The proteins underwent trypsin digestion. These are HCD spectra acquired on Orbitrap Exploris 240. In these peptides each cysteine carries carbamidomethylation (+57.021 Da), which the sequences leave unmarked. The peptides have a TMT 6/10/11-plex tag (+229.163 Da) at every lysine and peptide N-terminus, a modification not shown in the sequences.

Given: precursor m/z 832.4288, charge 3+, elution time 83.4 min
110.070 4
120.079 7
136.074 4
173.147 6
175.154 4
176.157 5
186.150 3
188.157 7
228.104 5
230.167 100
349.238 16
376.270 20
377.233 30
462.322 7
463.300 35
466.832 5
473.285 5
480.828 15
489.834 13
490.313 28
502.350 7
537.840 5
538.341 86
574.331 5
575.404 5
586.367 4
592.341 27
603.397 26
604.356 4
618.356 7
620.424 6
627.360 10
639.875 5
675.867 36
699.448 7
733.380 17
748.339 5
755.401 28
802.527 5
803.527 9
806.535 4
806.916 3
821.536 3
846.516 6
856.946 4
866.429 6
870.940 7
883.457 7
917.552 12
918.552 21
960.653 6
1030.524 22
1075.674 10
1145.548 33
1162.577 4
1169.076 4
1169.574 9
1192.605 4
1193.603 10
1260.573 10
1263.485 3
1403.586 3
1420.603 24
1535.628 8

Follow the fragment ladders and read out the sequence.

The neutral mass of the precursor (m/z 832.4288, 3+) is 2494.265 Da.

y series | from C-terminus | start H2O + H+ (19.018):
y1 376.270: +357.252 = K(+229.16)
y2 463.300: +87.030 = S
y3 592.341: +129.041 = E
y4 755.401: +163.060 = Y
y5 883.457: +128.056 = Q
y6 1030.524: +147.067 = F
y7 1145.548: +115.024 = D
y8 1260.573: +115.025 = perhaps D
y9 1420.603: +160.030 = C(+57.02)
y10 1535.628: +115.025 = perhaps D
Last y ion to whole peptide (MH+): 959.64 = residues left unassigned

b ions read from the N-terminal end; the starting point is a proton (1.007):
b1 377.233: +376.226 = F with the terminal +229.16
b2 490.313: +113.080 = L/I
b3 603.397: +113.084 = L/I
b4 960.653: +357.256 = K(+229.16)
b5 1075.674: +115.021 = perhaps D

That gives FLLK<gap 115.021>C<gap 115.025>DFQYESK; these steps do not settle the rest. Read L as L or I.

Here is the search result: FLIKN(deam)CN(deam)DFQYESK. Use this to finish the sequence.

N(deam) accounts for the 115.021 gap (calc. 115.027).
N(deam) accounts for the 115.025 gap (calc. 115.027).
Whole peptide: calculated 2494.302 Da, measured 2494.265.

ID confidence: 99%
Ion assignments: [(120.079, "imm. F"), (136.074, "imm. Y"), (230.167, "intact tag"), (349.238, "a1"), (376.270, "y1"), (377.233, "b1"), (462.322, "a2"), (463.300, "y2"), (473.285, "internal KN(deam)"), (480.828, "b4 2+"), (490.313, "b2"), (538.341, "b5 2+"), (574.331, "y3-H2O"), (575.404, "a3"), (586.367, "internal IKN(deam)"), (592.341, "y3"), (603.397, "b3"), (618.356, "b6 2+"), (675.867, "b7 2+"), (699.448, "internal LIKN(deam)"), (733.380, "b8 2+"), (748.339, "internal KN(deam)CN(deam)"), (755.401, "y4"), (806.916, "b9 2+"), (866.429, "y5-NH3"), (870.940, "b10 2+"), (883.457, "y5"), (960.653, "b4"), (1030.524, "y6"), (1075.674, "b5"), (1145.548, "y7"), (1260.573, "y8"), (1403.586, "y9-NH3"), (1420.603, "y9"), (1535.628, "y10")]